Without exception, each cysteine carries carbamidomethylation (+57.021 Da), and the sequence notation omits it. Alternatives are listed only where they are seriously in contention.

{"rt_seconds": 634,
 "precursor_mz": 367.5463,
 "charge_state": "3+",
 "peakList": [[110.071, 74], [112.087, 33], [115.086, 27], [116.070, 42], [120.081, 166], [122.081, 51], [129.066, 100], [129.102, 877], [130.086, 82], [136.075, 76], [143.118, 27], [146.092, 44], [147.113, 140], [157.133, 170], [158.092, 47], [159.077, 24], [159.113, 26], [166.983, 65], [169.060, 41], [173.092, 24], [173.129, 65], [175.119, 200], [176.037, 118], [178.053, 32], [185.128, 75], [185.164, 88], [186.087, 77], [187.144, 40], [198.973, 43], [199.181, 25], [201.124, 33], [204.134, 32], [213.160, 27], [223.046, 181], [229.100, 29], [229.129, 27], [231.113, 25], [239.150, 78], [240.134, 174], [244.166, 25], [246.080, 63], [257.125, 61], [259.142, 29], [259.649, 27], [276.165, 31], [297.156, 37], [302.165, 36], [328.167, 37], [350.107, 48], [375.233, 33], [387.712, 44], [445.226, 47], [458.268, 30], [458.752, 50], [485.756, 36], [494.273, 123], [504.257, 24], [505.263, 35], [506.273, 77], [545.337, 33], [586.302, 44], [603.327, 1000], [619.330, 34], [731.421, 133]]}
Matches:
- IAGQKPMVTR | 99%
Monoisotopic mass: 1099.6172 Da
Mass error: -0.1 ppm
Share of listed intensity explained: 39%
Bond coverage: 8 of 9
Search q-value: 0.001
Order taken from the database: G3-Q4
Annotation: [(112.087, "imm(R-NH3)"), (157.133, "a2"), (158.092, "y1-NH3"), (175.119, "y1"), (185.128, "b2"), (257.125, "AGQ internal"), (259.142, "y2-NH3"), (276.165, "y2"), (302.165, "y5 2+"), (328.167, "PMV internal"), (375.233, "y3"), (458.752, "y8 2+"), (485.756, "y9-NH3 2+"), (494.273, "y9 2+"), (506.273, "y4"), (586.302, "y5-NH3"), (603.327, "y5"), (731.421, "y6")]

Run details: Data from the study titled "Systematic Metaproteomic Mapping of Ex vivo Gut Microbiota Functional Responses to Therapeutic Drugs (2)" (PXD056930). Recorded for this sample: organism: human gut metagenome; material: feces (ex vivo cultured gut microbiota). The digest was prepared with trypsin. Peptides were fragmented with HCD and the spectra were recorded on Orbitrap Exploris 480.